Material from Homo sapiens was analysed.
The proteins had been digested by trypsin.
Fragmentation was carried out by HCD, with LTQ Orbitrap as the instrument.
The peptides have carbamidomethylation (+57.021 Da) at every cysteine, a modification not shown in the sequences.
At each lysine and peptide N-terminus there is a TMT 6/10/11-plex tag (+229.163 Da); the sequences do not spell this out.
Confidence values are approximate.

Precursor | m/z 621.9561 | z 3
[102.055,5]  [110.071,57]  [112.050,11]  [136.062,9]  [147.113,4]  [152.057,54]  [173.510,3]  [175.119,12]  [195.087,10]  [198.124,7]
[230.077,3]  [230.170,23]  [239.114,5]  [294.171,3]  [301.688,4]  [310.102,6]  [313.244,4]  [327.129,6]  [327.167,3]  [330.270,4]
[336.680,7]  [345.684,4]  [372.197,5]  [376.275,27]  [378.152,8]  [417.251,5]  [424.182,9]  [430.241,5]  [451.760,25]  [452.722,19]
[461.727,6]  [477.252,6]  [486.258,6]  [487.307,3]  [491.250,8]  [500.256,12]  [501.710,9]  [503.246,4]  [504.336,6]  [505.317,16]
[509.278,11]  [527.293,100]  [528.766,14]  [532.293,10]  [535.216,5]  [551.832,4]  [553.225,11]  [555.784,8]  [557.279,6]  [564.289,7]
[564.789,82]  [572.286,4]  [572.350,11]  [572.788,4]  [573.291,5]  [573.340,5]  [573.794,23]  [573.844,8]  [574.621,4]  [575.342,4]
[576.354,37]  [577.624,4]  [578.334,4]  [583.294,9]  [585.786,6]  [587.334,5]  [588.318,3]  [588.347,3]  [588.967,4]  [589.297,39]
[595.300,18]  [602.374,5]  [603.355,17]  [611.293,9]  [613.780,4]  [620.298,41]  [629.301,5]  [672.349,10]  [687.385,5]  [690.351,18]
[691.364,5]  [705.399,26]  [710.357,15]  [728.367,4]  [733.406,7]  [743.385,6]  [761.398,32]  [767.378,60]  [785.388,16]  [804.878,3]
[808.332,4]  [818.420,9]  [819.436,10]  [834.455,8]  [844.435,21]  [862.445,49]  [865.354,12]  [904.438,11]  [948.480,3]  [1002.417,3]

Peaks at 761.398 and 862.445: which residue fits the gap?
The step is 101.047; threonine (T) has residue mass 101.048 and matches it.

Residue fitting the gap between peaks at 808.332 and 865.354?
Between the peaks lies a gap of 57.022, matching glycine (G), for which the residue mass is 57.021.

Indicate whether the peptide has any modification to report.
Modified: yes (phosphorylation on S13).

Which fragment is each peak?
imm. H	110.07
y1+	175.12
int HG	195.09
cleaved tag	230.17
int TH	239.11
y4+	430.24
y10-H3PO4++	452.72
b9-H2O++	491.25
b9++	500.26
y10++	501.71
y11-H3PO4++	503.25
y5-H2O+	509.28
y5+	527.29
b10++	528.77
b4+	532.29
b11++	557.28
b12++	585.79
p-H3PO4+++	589.30
b13-H3PO4++	620.30
b6-H2O+	672.35
y8-H3PO4+	710.36
a7+	733.41
b7-H2O+	743.39
b7+	761.40
y9-H3PO4+	767.38
y8+	808.33
a8+	834.46
b8-H2O+	844.44
b8+	862.45
y9+	865.35
y10-H3PO4+	904.44
y10+	1002.42

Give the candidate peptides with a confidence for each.
GTGSASATHGGGS[+79.9663]PPGTR
ID confidence: 0.99

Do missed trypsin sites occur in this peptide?
No.

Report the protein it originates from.
Large proline-rich protein BAG6 (BAG6, P46379), residues 101 to 118.

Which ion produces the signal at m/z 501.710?
m/z 501.710 is identified as y10++, representing the last 10 residues (HGGGSPPGTR), charge 2+.